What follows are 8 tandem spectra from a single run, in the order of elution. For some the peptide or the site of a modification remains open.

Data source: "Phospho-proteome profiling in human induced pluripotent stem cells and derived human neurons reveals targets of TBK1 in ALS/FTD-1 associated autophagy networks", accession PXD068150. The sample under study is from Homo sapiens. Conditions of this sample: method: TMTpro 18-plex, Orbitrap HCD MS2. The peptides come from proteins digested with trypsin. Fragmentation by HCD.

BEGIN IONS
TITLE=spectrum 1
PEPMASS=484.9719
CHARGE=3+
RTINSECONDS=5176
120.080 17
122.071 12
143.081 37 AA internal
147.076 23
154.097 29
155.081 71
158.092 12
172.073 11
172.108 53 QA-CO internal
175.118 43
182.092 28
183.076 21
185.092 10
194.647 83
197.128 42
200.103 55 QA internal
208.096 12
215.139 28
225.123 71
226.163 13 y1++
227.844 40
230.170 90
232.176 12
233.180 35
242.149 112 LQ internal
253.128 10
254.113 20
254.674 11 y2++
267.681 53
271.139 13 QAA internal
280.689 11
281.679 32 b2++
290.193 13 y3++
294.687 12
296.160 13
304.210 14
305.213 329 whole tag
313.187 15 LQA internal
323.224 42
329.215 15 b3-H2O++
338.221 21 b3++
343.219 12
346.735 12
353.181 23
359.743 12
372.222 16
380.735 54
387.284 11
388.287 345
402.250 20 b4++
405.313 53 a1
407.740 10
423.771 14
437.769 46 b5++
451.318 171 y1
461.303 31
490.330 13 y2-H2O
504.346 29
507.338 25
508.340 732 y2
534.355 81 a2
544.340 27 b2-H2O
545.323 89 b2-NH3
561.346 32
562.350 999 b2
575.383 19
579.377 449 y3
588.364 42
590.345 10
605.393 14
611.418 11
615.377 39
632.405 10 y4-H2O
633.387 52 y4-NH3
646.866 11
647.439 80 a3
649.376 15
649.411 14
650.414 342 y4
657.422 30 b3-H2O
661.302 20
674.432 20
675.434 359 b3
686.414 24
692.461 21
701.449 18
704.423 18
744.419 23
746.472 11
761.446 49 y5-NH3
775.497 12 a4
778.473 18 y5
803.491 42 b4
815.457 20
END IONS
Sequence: K(+304.21)ELQAAGK(+304.21) 75%; (+304.21)-KELQAAGK(+304.21) 5%
The peaks do not settle the modification site.

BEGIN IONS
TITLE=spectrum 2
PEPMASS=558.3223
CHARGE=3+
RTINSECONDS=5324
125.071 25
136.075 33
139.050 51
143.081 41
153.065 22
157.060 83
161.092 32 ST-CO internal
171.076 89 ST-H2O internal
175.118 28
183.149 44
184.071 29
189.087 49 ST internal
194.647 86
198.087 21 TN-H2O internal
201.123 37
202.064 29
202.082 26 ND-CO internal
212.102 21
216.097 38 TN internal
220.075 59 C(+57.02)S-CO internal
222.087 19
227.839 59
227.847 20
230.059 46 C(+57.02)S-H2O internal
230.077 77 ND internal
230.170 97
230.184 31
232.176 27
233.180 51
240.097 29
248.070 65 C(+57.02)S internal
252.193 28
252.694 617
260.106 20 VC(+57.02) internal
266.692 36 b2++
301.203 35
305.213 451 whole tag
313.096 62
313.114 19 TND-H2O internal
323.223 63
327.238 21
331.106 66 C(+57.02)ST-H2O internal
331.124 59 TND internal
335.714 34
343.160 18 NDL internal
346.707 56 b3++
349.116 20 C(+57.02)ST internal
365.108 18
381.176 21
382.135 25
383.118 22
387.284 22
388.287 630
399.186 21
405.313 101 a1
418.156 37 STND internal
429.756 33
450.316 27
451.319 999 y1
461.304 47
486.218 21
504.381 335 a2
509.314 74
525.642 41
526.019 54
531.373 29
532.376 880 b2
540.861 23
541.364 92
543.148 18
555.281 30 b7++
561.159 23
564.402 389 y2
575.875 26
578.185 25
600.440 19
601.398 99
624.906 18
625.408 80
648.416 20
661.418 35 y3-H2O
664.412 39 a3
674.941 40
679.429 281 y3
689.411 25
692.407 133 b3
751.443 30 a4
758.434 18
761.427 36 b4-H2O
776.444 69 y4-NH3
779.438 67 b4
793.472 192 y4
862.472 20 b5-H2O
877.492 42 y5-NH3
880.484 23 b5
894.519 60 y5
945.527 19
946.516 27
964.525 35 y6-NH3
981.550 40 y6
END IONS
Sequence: K(+304.21)VC(+57.02)STNDLK(+304.21) 85%; (+304.21)-KVC(+57.02)STNDLK(+304.21) 10%
The peaks do not settle the modification site.
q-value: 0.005; Stretches of unproven order: K1-V2

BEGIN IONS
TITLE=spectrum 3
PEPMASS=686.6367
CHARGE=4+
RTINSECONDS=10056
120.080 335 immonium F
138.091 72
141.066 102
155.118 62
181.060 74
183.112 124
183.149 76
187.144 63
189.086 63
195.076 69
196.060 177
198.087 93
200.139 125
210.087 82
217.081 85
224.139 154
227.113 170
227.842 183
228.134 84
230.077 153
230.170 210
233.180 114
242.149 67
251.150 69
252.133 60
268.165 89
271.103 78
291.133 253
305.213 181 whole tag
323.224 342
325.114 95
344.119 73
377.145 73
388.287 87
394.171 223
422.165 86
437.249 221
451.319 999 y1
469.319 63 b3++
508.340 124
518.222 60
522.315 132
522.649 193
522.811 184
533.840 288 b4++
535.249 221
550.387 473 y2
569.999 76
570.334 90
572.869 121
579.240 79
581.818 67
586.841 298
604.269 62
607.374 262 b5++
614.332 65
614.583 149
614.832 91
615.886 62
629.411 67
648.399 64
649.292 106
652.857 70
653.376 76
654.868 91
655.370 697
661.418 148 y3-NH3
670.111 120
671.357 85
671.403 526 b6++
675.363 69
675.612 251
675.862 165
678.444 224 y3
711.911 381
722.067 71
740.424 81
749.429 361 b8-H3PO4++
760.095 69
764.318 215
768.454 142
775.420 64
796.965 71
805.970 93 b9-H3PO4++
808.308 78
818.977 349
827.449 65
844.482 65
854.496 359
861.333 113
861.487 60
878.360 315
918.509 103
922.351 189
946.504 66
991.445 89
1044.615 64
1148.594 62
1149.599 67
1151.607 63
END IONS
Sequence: (+304.21)-K(+304.21)ISEFQSS(+79.97)IENLQVK(+304.21) picked at isotope +1 55%; (+304.21)-K(+304.21)ISEFQS(+79.97)SIENLQVK(+304.21) picked at isotope +1 40%
The peaks do not settle the modification site.

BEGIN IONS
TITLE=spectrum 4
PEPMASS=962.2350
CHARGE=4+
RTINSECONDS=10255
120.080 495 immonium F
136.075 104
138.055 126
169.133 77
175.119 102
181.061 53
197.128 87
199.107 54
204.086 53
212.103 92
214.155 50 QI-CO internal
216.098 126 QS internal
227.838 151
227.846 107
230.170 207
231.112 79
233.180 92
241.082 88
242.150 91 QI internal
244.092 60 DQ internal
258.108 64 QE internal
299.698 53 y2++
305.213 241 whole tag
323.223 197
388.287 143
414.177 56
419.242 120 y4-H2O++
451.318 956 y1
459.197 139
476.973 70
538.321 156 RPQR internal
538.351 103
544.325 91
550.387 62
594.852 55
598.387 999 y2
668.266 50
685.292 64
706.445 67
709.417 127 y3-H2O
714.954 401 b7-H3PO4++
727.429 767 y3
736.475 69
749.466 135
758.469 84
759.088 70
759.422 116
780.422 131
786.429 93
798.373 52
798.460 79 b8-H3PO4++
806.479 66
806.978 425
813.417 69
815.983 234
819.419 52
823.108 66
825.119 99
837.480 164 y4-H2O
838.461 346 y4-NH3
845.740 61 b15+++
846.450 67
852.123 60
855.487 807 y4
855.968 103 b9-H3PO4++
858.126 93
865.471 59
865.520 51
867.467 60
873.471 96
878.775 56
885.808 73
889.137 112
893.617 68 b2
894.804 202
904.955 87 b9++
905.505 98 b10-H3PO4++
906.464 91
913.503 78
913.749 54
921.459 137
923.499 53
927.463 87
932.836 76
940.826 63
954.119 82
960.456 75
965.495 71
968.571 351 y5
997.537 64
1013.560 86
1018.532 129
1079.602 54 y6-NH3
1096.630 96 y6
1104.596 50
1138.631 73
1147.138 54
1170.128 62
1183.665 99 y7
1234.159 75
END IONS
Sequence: (+304.21)-K(+304.21)RPQRAT(+79.97)S(+79.97)N(+0.98)VFAM(+15.99)FDQSQIQEFK(+304.21) 85%
Stretches of unproven order: K1-R2, P3-N9, V10-D15

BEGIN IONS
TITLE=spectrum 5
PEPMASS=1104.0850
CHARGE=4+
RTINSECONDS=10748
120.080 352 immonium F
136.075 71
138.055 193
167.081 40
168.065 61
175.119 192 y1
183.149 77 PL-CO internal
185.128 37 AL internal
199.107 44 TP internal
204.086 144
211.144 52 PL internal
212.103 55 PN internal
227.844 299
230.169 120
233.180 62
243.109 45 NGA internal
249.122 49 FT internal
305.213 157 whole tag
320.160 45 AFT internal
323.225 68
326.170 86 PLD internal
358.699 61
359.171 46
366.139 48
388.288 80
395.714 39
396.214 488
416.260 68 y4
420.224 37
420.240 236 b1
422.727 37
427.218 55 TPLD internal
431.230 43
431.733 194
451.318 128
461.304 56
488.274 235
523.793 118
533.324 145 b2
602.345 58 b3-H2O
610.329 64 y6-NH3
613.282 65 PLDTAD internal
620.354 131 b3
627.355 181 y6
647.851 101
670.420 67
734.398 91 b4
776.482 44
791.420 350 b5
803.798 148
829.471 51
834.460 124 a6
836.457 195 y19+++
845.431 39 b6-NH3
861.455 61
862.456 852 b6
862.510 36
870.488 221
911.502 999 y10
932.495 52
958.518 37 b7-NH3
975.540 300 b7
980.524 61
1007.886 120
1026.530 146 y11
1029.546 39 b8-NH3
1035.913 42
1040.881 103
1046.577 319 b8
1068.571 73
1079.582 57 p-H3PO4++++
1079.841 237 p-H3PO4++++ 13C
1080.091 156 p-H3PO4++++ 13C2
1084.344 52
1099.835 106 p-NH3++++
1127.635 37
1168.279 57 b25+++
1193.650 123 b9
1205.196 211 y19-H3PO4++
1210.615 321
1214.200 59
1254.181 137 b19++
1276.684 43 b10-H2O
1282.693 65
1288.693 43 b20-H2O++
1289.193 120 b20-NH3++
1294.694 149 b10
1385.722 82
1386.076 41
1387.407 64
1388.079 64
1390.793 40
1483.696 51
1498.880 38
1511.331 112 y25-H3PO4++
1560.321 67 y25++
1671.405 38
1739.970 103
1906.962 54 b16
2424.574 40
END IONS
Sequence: (+304.21)-DISNGALAFTPLDTADPAK(+304.21)SPK(+304.21)PS(+79.97)N(+0.98)GAGVPNGALR 90%
Stretches of unproven order: P11-D16, P17-K19, S20-S24, G26-V29, P30-N31, G32-L34

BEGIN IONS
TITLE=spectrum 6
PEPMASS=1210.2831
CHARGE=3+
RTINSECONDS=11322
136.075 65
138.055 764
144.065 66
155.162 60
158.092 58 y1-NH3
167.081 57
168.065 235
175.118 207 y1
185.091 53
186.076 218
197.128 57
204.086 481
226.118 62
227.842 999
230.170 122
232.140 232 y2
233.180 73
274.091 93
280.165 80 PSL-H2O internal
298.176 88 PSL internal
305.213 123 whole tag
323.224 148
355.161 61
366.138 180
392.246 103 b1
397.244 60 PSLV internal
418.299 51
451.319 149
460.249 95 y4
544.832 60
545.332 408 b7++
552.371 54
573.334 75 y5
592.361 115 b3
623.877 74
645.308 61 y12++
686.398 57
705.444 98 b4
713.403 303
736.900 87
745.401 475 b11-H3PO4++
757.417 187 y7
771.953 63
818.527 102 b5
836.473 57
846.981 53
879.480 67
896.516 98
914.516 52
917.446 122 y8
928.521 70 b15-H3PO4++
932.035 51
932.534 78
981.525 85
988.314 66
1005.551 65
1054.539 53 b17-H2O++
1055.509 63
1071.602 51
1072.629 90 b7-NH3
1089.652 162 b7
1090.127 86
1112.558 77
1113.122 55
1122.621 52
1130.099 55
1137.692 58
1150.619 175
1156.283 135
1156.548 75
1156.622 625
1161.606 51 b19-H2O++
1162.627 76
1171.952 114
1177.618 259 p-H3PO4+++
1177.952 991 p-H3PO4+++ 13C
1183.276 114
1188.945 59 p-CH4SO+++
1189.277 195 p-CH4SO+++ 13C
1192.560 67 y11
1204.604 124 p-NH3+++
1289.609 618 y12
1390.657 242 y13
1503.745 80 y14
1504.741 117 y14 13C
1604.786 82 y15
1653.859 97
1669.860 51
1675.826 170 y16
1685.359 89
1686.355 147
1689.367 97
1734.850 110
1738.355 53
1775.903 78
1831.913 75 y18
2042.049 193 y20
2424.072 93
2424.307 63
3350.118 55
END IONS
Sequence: (+304.21)-SVTLLRDPSM(+15.99)S(+79.97)PLGVATLTPSSTC(+57.02)PSLVEGR 95%
Stretches of unproven order: V2-T3, R6-D7, P8-S11, P12-L13, G14-V15, S21-T23, P25-S26, V28-E29

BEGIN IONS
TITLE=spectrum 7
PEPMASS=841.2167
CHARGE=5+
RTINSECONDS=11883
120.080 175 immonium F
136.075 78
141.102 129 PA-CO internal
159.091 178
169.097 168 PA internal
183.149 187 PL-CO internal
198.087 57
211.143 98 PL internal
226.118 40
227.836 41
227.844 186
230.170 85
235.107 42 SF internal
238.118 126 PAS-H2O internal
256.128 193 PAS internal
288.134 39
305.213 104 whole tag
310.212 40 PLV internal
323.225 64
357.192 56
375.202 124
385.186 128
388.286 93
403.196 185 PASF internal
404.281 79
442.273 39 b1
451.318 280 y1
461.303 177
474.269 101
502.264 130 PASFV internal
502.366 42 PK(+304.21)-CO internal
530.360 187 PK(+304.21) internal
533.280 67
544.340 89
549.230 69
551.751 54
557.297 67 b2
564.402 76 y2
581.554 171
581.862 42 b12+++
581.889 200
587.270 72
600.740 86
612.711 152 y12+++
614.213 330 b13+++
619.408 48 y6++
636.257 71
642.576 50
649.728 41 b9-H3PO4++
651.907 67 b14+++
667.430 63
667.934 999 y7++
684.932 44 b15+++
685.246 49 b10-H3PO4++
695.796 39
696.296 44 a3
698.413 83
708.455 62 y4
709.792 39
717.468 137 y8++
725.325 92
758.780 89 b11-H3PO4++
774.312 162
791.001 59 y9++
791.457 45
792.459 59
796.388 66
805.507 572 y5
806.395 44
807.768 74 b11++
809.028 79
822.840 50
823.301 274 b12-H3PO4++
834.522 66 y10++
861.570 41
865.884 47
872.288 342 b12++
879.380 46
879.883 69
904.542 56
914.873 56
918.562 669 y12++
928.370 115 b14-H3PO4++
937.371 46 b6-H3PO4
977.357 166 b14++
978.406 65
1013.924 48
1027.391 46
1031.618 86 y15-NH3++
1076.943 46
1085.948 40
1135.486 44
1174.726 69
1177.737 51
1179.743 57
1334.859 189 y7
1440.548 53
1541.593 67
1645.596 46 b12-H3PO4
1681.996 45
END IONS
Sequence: (+304.21)-HDS(+79.97)SGS(+79.97)GHS(+79.97)AFEPLVASGVPASFVPK(+304.21)PGSLK(+304.21) 35%; (+304.21)-HDSS(+79.97)GS(+79.97)GHS(+79.97)AFEPLVASGVPASFVPK(+304.21)PGSLK(+304.21) 30%; (+304.21)-HDS(+79.97)S(+79.97)GSGHS(+79.97)AFEPLVASGVPASFVPK(+304.21)PGSLK(+304.21) 25%
The peaks do not settle the modification site.

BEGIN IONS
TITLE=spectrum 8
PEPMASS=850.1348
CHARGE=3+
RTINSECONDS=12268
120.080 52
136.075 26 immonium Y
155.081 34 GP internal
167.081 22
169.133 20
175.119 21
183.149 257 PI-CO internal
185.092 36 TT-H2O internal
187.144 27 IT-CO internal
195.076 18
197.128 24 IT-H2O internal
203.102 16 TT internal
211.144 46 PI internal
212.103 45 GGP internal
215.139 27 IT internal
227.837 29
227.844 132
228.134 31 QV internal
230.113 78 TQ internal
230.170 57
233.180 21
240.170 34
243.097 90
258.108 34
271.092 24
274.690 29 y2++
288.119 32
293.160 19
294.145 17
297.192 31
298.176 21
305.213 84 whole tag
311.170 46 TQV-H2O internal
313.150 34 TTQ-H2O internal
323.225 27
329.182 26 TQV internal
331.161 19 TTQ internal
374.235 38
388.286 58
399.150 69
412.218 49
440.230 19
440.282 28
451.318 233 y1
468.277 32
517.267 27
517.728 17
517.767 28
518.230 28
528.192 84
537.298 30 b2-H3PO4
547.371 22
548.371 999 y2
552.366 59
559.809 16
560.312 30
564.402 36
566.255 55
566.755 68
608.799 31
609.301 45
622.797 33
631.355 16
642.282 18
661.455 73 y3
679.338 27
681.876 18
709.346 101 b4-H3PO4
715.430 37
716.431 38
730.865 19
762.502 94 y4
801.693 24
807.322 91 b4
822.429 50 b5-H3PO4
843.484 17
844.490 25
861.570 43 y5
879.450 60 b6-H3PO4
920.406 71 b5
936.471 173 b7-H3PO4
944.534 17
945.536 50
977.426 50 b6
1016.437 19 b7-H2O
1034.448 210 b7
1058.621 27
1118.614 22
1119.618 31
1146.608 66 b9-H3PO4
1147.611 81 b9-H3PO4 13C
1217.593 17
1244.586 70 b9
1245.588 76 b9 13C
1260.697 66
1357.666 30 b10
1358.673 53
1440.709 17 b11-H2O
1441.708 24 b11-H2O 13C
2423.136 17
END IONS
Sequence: (+304.21)-S(+79.97)YGDLGGPIITTQVTIPK(+304.21) 99%
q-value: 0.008; Stretches of unproven order: S1-D4, P8-I9, T11-Q13